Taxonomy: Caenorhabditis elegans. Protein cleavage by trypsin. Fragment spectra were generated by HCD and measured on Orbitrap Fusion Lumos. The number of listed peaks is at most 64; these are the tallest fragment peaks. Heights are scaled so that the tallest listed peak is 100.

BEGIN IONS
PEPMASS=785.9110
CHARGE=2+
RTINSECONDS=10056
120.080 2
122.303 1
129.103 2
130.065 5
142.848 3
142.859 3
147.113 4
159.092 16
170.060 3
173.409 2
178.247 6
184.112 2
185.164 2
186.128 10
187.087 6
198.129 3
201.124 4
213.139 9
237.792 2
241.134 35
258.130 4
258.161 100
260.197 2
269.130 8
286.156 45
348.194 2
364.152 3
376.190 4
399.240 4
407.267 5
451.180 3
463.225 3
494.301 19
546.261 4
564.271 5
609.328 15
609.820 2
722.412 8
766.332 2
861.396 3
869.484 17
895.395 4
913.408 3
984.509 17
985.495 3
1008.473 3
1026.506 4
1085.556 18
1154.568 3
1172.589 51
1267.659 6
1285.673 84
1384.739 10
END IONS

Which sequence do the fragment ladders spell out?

The uncharged mass of the precursor at m/z 785.9110 (2+) is 1569.807 Da.

y ladder, read from the C-terminal end, beginning with water plus a proton (19.018):
y1 147.113: +128.095 = K
y2 260.197: +113.084 = L/I
y3 407.267: +147.070 = F
y4 494.301: +87.034 = S
y5 609.328: +115.027 = D
y6 722.412: +113.084 = L/I
y7 869.484: +147.072 = F
y8 984.509: +115.025 = D
y9 1085.556: +101.047 = T
y10 1172.589: +87.033 = S
y11 1285.673: +113.084 = L/I
y12 1384.739: +99.066 = V
Delta (MH+ - last y): 186.08 = W

From a start of one proton (1.007), the b ions read from the N-terminal end:
b2 286.156: +285.149 = possibly E + R, or V + W
b3 399.240: +113.084 = L/I

Matched to WVLSTDFIDSFIK, 1569.808 Da calc. The masses do not tell L from I, so that choice is not read from the ladders.

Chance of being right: 99%
Fragment assignments:
120.080: imm F
129.103: y1-H2O+
147.113: y1+
159.092: imm W
201.124: internal LS
258.161: a2+
260.197: y2+
286.156: b2+
348.194: internal SFI
364.152: internal TDF
376.190: internal DFI
399.240: b3+
407.267: y3+
494.301: y4+
609.328: y5+
722.412: y6+
869.484: y7+
984.509: y8+
1085.556: y9+
1154.568: y10-H2O+
1172.589: y10+
1267.659: y11-H2O+
1285.673: y11+
1384.739: y12+